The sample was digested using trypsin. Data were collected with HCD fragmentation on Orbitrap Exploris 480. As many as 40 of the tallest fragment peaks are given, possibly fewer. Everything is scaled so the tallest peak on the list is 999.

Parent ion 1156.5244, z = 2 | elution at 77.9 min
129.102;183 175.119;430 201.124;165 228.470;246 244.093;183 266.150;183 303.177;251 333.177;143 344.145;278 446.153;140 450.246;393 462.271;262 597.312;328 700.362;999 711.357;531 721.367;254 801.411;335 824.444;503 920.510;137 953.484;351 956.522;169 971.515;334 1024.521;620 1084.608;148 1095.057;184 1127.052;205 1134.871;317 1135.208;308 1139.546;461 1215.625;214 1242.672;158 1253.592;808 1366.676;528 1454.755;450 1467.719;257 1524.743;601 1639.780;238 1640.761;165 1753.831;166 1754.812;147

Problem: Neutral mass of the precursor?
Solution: 2311.034 Da, i.e. (m/z − 1.00728) × 2.

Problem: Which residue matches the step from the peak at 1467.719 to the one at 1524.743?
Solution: The observed gap, 57.024, agrees with the residue mass of glycine (G), 57.021.

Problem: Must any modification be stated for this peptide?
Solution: No, nothing to report.

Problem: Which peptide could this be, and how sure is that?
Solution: ISDQDNDGTLNDAELNFFQR
Est. probability: 0.99

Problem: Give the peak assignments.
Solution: y1 (175.119), b2 (201.124), int DQ (244.093), y2 (303.177), int SDQD (446.153), y3 (450.246), y4 (597.312), y5 (711.357), y6 (824.444), y7 (953.484), y8 (1024.521), y9 (1139.546), y10 (1253.592), y11 (1366.676), y12 (1467.719), y13 (1524.743), y14 (1639.780)